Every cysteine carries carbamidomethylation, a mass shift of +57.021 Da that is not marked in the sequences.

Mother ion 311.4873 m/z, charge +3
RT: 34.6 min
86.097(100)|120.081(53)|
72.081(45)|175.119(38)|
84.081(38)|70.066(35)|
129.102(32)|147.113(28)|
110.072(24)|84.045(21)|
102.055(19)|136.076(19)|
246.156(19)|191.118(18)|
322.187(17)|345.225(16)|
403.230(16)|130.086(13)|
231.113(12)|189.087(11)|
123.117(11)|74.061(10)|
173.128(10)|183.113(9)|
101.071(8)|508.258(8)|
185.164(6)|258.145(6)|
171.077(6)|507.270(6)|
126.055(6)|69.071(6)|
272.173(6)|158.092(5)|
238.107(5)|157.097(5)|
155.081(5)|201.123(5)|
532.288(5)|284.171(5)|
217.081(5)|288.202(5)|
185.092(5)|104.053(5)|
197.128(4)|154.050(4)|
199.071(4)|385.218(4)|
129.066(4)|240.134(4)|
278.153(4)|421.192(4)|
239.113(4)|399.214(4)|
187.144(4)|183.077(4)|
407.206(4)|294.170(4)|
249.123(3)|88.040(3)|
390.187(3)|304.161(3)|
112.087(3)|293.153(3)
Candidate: SESPFTHK
Match confidence: high
Other candidates: -
Modified residues: none
Bond coverage: 5 of 7
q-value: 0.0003
Organism: Mus musculus
Residues whose order the peaks leave open: S1-E2, S3-P4
Fragment annotation:
86.097(100) ?|120.081(53) F immonium|
72.081(45) ?|175.119(38) ?|
84.081(38) K-NH3 immonium|70.066(35) P immonium|
129.102(32) y1-H2O|147.113(28) y1|
110.072(24) H immonium|84.045(21) E-H2O immonium|
102.055(19) E immonium|136.076(19) ?|
246.156(19) ?|191.118(18) ?|
322.187(17) ?|345.225(16) ?|
403.230(16) ?|130.086(13) y1-NH3|
231.113(12) ?|189.087(11) a2|
123.117(11) ?|74.061(10) y1²⁺|
173.128(10) ?|183.113(9) ?|
101.071(8) ?|508.258(8) ?|
185.164(6) ?|258.145(6) ?|
171.077(6) ?|507.270(6) ?|
126.055(6) ?|69.071(6) ?|
272.173(6) ?|158.092(5) ?|
238.107(5) ?|157.097(5) ?|
155.081(5) ?|201.123(5) ?|
532.288(5) y4|284.171(5) y2|
217.081(5) b2|288.202(5) ?|
185.092(5) ?|104.053(5) ?|
197.128(4) ?|154.050(4) ?|
199.071(4) b2-H2O|385.218(4) y3|
129.066(4) ?|240.134(4) ?|
278.153(4) ?|421.192(4) ?|
239.113(4) ?|399.214(4) ?|
187.144(4) ?|183.077(4) ?|
407.206(4) ?|294.170(4) ?|
249.123(3) ?|88.040(3) ?|
390.187(3) ?|304.161(3) ?|
112.087(3) ?|293.153(3) ?

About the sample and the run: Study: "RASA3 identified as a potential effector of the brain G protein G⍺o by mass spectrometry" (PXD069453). Sample origin: Mus musculus. Sample details: material: whole brain lysate immunoprecipitate; treatment: anti-Gαo IP, GDP; dose: 100 µM nucleotide; extract: gel plug in-gel tryptic digest. Enzyme used for proteolysis: trypsin. The spectra were recorded on Q Exactive Plus.